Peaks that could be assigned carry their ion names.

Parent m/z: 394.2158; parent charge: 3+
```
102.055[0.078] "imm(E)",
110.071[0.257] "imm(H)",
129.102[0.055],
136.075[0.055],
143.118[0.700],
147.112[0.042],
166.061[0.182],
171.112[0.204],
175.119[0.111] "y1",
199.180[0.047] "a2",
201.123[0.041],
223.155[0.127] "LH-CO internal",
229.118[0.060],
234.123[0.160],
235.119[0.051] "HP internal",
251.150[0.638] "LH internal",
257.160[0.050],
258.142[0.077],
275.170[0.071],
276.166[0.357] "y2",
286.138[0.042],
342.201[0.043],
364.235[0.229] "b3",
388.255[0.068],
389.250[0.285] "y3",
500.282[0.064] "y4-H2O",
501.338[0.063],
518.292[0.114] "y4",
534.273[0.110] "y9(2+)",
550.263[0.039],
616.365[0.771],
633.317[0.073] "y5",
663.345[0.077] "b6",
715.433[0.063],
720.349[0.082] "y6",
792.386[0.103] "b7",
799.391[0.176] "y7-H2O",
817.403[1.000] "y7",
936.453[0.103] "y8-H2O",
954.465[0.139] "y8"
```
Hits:
- ILHPSDELTR	99%
Calculated mass: 1179.6248 Da; Share of listed intensity explained: 60%; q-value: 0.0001; Taxon: Homo sapiens; Observed mass: 1179.626 Da; Residues the ladder does not order: none

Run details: Biological source: Homo sapiens. The sample: strain: HCT116; material: cells; treatment: DSP crosslinking; extract: immunoprecipitation, on-bead tryptic digest. The enzyme used for digestion was trypsin. The mass spectrometer used for acquisition was Q Exactive Plus. Fragment peaks have been charge-reduced to 1+ wherever their charge could be determined.